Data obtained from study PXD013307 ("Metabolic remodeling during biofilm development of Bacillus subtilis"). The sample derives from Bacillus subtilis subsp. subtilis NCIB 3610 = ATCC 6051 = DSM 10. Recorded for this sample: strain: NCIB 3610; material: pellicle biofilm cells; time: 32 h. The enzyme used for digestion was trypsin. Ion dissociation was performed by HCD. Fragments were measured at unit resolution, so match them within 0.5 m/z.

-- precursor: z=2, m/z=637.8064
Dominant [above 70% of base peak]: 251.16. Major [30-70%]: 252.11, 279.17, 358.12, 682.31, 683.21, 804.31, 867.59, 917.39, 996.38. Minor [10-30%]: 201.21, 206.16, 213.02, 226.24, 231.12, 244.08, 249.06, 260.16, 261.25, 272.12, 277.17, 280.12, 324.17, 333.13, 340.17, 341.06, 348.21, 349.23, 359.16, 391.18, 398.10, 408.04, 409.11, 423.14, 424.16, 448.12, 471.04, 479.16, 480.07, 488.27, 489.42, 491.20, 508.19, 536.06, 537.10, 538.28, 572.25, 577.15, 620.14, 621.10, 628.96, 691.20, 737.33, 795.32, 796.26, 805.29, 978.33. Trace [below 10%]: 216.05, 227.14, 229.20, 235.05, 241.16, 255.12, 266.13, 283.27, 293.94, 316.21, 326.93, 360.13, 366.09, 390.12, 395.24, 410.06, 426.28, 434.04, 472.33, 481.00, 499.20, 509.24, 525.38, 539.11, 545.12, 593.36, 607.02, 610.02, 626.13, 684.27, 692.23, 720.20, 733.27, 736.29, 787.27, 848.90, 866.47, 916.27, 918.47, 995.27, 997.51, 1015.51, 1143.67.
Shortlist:
* NGWILNEN[Deamidated]GEK [0.85]
Theoretical neutral mass: 1273.5939 Da
Observed mass: 1273.598 Da
Order taken from the database: N1-W3, G9-K11
Assigned peaks:
333.13,y3+
340.17,b3-H2O+
341.06,b3-NH3+
358.12,b3+
448.12,y4+
471.04,b4+
577.15,y5+
628.96,precursor-H2O++
691.20,y6+
692.23,y6+ 13C
787.27,y7-NH3+
804.31,y7+
805.29,y7+ 13C
917.39,y8+
918.47,y8+ 13C